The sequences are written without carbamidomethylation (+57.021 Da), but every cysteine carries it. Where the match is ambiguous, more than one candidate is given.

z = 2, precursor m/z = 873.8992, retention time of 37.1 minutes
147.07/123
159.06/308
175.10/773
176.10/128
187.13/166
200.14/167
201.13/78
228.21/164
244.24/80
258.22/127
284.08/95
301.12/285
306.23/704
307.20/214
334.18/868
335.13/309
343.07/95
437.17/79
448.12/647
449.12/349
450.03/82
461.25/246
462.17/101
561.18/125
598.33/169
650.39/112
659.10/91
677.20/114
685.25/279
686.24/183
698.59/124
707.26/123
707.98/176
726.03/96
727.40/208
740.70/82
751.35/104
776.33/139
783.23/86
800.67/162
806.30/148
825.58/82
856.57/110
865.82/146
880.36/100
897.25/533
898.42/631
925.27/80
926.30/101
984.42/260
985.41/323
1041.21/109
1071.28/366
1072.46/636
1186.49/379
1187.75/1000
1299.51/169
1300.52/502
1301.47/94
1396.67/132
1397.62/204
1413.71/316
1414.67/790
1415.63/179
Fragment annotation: 147.07 -> y1 | 461.25 -> y3 | 598.33 -> y4 | 685.25 -> y5 | 897.25 -> y7 | 984.42 -> y8 | 1071.28 -> y9 | 1186.49 -> y10 | 1299.51 -> y11 | 650.39 -> y11++ | 1413.71 -> y12 | 707.26 -> y12++ | 334.18 -> b2 | 448.12 -> b3 | 561.18 -> b4 | 783.23 -> y6-NH3 | 880.36 -> y7-NH3 | 1396.67 -> y12-NH3 | 659.10 -> b5-NH3 | 306.23 -> a2 | 159.06 -> immonium W | 462.17 -> y3 iso1
Assignment: FWNLDSSPDSHWQK
Assignment confidence: 99%
Modified residues: none | Molecular formula: C80H107N21O24 | Theoretical neutral mass: 1745.7798 Da | Intensity explained: 39% | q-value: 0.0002 | Protein's organism: Homo sapiens | Neutral mass: 1745.784 Da | Stretches of unproven order: F1-W2, P8-D9, W12-Q13

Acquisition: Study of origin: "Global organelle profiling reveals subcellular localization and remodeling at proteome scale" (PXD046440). The study's record names Homo sapiens and Human coronavirus OC43. Sample conditions: strain: HEK293; material: cells. The digesting enzyme was trypsin. Spectra were acquired by HCD fragmentation; the instrument was Orbitrap Fusion Lumos. Fragment m/z values are accurate only to about 0.5.